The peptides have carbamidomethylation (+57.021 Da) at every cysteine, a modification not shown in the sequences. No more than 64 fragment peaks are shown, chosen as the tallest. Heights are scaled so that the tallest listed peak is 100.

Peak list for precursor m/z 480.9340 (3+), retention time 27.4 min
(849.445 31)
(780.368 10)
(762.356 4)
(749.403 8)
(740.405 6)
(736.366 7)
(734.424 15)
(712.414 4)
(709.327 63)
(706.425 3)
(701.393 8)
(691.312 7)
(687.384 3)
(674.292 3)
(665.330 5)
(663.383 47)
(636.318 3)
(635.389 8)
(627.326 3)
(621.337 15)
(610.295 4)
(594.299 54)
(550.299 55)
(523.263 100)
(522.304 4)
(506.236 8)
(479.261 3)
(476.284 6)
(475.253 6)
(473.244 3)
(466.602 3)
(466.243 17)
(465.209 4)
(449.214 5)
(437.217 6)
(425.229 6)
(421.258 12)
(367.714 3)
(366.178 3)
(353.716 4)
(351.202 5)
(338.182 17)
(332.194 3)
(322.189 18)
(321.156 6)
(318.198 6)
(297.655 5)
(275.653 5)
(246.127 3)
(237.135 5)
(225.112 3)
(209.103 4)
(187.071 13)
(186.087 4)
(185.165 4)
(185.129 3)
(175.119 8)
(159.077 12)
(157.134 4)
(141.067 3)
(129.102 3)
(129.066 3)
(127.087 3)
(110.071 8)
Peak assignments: 175.12 = y1 +R; 476.28 = y4 +TLS; 701.39 = y6 +PQ; 351.20 = y6++; 663.38 = y11++; 627.33 = b5; 740.41 = b6 +L; 610.30 = b5-NH3; 712.41 = a6; 475.25 = precursor-NH3+++
Ranked matches:
#1 DSRPK(+43.01)LPQTLSR: 0.40
Precursor neutral mass: 1439.780 Da

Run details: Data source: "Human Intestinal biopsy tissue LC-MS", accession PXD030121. The sample derives from Homo sapiens. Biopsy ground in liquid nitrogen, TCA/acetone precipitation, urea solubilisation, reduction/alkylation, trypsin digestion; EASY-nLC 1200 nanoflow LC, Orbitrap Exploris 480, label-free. Experimental condition: material: colon biopsy tissue; clinical group: severe ulcerative colitis; treatment: none (no infliximab history). Proteins were subjected to digestion with trypsin. MS2 spectra: HCD, acquired on Orbitrap Exploris 480.